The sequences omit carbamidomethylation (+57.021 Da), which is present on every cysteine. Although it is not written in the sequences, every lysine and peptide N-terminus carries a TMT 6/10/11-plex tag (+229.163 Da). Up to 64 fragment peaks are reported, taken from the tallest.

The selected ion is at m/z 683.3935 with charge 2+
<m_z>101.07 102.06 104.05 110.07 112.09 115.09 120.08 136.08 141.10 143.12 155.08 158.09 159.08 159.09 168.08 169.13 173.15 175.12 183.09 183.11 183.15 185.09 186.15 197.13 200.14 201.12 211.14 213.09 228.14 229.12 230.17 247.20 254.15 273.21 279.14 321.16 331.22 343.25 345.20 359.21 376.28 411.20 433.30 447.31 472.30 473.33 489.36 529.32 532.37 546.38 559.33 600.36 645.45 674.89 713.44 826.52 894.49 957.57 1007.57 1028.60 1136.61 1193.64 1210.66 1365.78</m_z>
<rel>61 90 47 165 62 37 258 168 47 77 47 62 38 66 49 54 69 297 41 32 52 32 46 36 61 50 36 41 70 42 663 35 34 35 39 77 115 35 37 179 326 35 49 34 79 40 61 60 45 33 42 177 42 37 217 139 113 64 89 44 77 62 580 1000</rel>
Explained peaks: 175.12 (y1); 894.49 (y8); 1007.57 (y9); 359.21 (b1); 472.30 (b2); 529.32 (b3); 600.36 (b4); 713.44 (b5); 826.52 (b6); 957.57 (b7); 1028.60 (b8); 158.09 (y1-NH3); 321.16 (y2-NH3); 331.22 (a1); 674.89 (precursor-NH3++); 1365.78 (precursor); 102.06 (E immonium); 104.05 (M immonium); 112.09 (R-NH3 immonium); 136.08 (Y immonium); 230.17 (intact tag)
Top candidate: ELGAILMAYR
Confidence: 0.99
Close rivals: none close
Modified residues: only the fixed ones | Elemental formula: C59[13C]4H105N14[15N]O16S | Precursor mass error: +2.6 ppm | Share of listed intensity explained: 55% | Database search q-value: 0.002 | Observed mass: 1364.772 Da

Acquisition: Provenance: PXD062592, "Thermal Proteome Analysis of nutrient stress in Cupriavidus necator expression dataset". Organism(s): Cupriavidus necator H16. The sample: strain: H16; material: cells. The enzyme used for digestion was trypsin. Tandem mass spectra were obtained on Q Exactive. The peak lists were processed by MaxQuant, which moves fragments of known charge to their 1+ m/z.